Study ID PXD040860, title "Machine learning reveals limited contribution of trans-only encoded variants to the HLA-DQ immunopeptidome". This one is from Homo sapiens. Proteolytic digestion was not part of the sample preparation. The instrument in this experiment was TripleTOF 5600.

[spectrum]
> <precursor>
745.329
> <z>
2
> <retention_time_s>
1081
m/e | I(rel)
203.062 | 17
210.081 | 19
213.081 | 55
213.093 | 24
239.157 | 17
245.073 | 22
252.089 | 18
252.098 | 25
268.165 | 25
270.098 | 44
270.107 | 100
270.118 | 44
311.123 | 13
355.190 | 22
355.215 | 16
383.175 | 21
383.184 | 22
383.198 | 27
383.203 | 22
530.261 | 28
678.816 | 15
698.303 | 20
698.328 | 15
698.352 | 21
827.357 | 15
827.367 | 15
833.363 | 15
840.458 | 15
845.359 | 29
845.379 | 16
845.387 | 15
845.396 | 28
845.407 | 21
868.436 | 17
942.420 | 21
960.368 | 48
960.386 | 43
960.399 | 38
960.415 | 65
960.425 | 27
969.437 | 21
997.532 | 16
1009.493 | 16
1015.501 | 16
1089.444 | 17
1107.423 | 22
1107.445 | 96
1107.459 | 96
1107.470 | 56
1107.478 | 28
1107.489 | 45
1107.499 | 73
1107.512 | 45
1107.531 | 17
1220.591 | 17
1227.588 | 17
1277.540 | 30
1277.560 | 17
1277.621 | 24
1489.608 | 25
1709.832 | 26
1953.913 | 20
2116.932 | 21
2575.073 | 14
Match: DPGIFPRAEEDED (99%)
Modified residues: none; Chemical formula: C63H92N16O26; Calculated mass: 1488.6369 Da; Intensity explained: 31%; Backbone bonds with an ion: 6 of 12; From protein: Palmitoyltransferase ZDHHC5 (ZDHHC5, Q9C0B5); Organism: Homo sapiens
Fragment ions: [(960.386, "y8"), (1107.459, "y9"), (1220.591, "y10"), (1277.560, "y11"), (213.081, "b2"), (270.107, "b3"), (383.198, "b4"), (530.261, "b5"), (1227.588, "b11"), (678.816, "b12++"), (245.073, "y2-H2O"), (845.359, "y7-H2O"), (1089.444, "y9-H2O"), (252.098, "b3-H2O"), (383.203, "b7-H2O++"), (268.165, "int(PGI)"), (698.303, "int(PRAEED)")]